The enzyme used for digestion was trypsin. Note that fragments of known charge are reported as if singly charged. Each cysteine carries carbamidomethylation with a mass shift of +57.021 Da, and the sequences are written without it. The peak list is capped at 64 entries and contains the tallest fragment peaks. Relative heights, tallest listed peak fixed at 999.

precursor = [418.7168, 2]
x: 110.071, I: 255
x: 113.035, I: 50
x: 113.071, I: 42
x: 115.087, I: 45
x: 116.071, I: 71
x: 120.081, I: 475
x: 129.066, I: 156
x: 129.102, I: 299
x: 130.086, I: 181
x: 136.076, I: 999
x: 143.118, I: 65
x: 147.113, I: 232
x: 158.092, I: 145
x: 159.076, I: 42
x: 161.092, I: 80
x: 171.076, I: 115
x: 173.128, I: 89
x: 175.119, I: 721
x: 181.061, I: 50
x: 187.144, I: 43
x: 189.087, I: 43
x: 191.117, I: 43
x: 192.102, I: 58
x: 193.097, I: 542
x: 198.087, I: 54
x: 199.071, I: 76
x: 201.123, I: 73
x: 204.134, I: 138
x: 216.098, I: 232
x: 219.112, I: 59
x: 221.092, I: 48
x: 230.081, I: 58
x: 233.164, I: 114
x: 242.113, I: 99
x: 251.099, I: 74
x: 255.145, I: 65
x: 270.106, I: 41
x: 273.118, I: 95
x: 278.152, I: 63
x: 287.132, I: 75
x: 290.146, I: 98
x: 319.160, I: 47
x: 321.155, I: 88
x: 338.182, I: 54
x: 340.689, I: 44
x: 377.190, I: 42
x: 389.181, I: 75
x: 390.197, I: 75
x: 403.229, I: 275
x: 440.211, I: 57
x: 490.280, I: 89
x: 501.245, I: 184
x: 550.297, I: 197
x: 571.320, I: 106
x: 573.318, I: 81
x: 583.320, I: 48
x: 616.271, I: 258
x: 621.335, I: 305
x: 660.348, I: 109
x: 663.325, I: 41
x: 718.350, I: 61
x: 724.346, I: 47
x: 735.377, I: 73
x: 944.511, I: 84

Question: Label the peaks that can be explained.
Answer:
* 175.12 = y1
* 290.15 = y2
* 403.23 = y3
* 550.30 = y4
* 621.34 = y5
* 735.38 = y6
* 216.10 = b2
* 287.13 = b3
* 158.09 = y1-NH3
* 273.12 = y2-NH3
* 718.35 = y6-NH3
* 198.09 = b2-H2O
* 199.07 = b2-NH3
* 270.11 = b3-NH3
* 120.08 = imm F

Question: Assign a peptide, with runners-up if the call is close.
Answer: TNAFIDR (prob. 99%)

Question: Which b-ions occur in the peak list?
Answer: b2 and b3.

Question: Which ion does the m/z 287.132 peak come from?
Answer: Assignment for m/z 287.132: b3, i.e. the first 3 residues (TNA), charge 1+.